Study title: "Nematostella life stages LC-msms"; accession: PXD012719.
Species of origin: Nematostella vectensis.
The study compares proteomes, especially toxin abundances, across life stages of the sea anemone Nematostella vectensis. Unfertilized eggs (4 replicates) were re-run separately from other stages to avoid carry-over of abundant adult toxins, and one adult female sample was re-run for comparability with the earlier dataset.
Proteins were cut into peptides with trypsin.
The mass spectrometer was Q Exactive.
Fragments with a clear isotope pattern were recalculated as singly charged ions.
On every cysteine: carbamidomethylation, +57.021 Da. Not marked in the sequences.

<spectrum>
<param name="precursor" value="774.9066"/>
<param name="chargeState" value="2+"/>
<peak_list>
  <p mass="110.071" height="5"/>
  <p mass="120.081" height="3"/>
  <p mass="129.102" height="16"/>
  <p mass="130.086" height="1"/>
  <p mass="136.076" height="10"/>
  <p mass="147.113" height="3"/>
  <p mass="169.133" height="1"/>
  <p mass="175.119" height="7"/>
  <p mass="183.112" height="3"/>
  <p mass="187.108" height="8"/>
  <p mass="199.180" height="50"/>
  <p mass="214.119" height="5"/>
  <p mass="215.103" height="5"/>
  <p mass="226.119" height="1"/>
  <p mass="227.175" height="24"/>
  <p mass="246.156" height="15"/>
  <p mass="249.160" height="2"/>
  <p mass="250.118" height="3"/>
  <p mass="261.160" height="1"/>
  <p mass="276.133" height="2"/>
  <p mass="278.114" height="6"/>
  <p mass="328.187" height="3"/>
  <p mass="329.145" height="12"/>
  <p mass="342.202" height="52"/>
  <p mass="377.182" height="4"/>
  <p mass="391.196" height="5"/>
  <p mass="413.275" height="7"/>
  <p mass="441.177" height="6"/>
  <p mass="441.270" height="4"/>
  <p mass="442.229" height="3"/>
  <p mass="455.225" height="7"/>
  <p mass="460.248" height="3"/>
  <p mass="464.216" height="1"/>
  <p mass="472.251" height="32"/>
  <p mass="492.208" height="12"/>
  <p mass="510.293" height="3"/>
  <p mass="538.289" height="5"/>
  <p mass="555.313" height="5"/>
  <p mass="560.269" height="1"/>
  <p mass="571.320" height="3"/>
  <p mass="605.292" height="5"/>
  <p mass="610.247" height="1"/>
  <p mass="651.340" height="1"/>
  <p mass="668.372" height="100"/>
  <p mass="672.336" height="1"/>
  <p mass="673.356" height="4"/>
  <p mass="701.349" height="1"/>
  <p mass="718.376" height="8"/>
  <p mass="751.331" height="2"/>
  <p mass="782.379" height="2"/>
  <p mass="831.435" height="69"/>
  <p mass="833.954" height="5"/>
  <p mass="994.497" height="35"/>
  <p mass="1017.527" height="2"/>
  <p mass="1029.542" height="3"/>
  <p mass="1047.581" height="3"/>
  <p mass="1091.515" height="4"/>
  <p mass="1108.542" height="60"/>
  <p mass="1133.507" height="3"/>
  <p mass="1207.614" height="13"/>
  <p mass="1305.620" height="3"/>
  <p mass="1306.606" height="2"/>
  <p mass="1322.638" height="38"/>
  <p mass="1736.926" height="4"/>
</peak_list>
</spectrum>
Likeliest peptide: IIDVNYYPVPEAR
Confidence in the match: secure
Alternatives: none close
PTMs: none; Chemical formula: C72H109N17O21; Theoretical neutral mass: 1547.7984 Da; Bonds covered: 10 of 12; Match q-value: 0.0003; Protein match: Ribonucleoside-diphosphate reductase (NEMVEDRAFT_v1g158066, A7RFW8); Precursor neutral mass: 1547.799 Da; Stretches of unproven order: P10-E11
Peak annotations: 175.119 is y1; 246.156 is y2; 472.251 is y4; 571.320 is y5; 668.372 is y6; 831.435 is y7; 994.497 is y8; 1108.542 is y9; 1207.614 is y10; 1322.638 is y11; 227.175 is b2; 342.202 is b3; 441.270 is b4; 555.313 is b5; 718.376 is b6; 455.225 is y4-17; 651.340 is y6-17; 1091.515 is y9-17; 1305.620 is y11-17; 538.289 is b5-17; 701.349 is b6-17; 199.180 is a2; 413.275 is a4; 187.108 is internal DV-28; 214.119 is internal VN; 215.103 is internal DV; 250.118 is internal NY-28; 278.114 is internal NY; 328.187 is internal IDV; 329.145 is internal DVN; 377.182 is internal VNY; 441.177 is internal NYY; 442.229 is internal IDVN; 492.208 is internal DVNY; 136.076 is imm. Y